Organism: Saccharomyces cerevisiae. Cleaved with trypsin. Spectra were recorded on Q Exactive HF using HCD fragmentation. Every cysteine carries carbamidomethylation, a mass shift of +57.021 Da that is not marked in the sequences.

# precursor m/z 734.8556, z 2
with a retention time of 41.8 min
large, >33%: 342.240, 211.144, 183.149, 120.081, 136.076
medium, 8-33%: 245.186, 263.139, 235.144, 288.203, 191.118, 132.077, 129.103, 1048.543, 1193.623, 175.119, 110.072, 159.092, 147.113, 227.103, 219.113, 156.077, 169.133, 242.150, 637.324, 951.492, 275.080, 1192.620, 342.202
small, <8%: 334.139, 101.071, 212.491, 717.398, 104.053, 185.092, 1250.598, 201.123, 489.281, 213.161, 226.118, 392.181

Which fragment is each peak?
175.119 y1 +R | 288.203 y2 +L | 951.492 y8 | 1048.543 y9 +P | 1250.598 y11 +DS | 219.113 b2 +AF | 334.139 b3 +D | 191.118 a2 | 120.081 F immonium

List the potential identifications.
AFDSPSFNTVDLR
Certainty: 99%
Competing matches: none

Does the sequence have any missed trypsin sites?
No, none.

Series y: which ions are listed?
y1, y2, y8, y9 and y11.

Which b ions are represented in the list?
b2 and b3.